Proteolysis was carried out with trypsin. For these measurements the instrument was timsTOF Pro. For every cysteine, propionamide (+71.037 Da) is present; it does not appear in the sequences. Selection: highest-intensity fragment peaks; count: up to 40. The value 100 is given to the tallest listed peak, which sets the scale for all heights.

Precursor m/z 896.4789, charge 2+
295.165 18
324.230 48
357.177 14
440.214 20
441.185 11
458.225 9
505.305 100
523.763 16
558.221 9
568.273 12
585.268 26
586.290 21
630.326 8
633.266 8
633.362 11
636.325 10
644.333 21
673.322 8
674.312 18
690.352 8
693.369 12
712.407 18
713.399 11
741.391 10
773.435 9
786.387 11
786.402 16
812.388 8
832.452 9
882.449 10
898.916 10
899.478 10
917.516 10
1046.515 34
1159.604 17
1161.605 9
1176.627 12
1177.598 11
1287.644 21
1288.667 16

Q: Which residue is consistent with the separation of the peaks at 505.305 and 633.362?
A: The spacing comes out at 128.057. That corresponds to glutamine (Q), residue mass 128.059.

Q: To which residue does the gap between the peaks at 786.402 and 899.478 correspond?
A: Spacing 113.076 -> leucine or isoleucine (L/I), residue mass 113.084.

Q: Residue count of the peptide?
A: The peptide is 15 residues long.

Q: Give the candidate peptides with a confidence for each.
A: QDLTQSLIM(+15.99)IQPILY
Match confidence: near certain, 99%

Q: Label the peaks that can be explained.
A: {"295.165": "y2+", "324.230": "int(PIL)", "357.177": "b3+", "440.214": "b4-H2O+", "458.225": "b4+", "505.305": "y4+", "568.273": "b5-H2O+", "586.290": "b5+", "633.362": "y5+", "673.322": "b6+", "786.402": "b7+", "882.449": "b8-NH3+", "899.478": "b8+", "1046.515": "b9+", "1159.604": "b10+", "1287.644": "b11+"}

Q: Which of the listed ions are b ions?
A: b3, b4, b5, b6, b7, b8, b9, b10 and b11.

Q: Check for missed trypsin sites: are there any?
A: No missed cleavages.